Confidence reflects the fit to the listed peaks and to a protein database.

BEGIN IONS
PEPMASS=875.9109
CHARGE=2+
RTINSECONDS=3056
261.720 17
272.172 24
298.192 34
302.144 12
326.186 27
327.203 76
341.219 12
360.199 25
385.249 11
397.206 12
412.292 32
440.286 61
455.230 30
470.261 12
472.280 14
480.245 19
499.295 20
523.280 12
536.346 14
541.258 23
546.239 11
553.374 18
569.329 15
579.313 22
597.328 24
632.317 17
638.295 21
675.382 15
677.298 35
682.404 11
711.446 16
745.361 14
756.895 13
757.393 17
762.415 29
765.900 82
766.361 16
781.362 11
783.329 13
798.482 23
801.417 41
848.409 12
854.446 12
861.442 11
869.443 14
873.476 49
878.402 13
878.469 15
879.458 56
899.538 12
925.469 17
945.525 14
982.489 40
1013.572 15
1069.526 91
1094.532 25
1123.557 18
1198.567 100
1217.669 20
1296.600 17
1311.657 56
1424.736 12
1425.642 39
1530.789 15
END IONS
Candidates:
1. [+26.0157]-IWESDSGALQSSSETK, weak
Precursor neutral mass: 1749.807 Da
Labelled peaks: y8+ = 879.458, y14+ = 1425.642, a2+ = 298.192, b3+ = 455.230, b2+ = 326.186, y11+ = 1094.532, y6+ = 638.295, y13+ = 1296.600, y7+ = 766.361, b7-H2O+ = 783.329, y8-H2O+ = 861.442

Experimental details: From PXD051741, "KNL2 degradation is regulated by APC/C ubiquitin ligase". Organism of origin: Arabidopsis thaliana. Conditions of this sample: extract: IgG bead affinity purification, in-gel tryptic digest. Protease for the digest: trypsin. The mass spectrometer used for acquisition was maXis.